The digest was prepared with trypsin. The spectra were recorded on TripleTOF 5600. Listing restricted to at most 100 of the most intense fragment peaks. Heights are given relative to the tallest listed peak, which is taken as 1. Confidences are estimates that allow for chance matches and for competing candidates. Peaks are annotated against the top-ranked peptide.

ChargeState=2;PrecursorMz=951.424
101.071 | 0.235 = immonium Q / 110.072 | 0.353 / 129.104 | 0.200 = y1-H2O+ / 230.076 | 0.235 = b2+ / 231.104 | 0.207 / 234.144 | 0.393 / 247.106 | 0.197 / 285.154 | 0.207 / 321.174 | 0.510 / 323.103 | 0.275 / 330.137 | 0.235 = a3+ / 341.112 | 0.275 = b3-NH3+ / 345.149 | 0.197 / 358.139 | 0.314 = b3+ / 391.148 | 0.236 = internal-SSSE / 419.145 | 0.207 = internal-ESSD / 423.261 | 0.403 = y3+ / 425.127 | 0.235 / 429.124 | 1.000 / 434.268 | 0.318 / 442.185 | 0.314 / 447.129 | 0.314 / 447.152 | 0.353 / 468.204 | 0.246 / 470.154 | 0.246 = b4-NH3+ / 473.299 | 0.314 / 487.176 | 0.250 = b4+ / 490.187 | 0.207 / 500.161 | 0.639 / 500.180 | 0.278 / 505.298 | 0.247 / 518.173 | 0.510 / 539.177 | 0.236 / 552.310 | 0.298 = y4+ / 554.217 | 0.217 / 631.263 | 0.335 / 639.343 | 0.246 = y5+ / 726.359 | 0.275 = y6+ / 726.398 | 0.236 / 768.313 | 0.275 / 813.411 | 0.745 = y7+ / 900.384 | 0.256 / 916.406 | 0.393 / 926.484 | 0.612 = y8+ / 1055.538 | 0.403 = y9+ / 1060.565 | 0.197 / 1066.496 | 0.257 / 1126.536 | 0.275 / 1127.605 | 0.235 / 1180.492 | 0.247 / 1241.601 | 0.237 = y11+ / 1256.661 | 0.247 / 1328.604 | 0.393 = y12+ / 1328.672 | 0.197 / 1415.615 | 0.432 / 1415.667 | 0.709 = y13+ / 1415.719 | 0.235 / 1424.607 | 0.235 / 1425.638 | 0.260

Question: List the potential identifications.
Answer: DNQESSDAELSSSEYIK 90%

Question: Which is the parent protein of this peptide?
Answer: Chromosome alignment-maintaining phosphoprotein 1 (CHAMP1, Q96JM3), residues 622 to 638.

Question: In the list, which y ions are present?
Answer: y3, y4, y5, y6, y7, y8, y9, y11, y12 and y13.

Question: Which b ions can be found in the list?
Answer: b2, b3 and b4.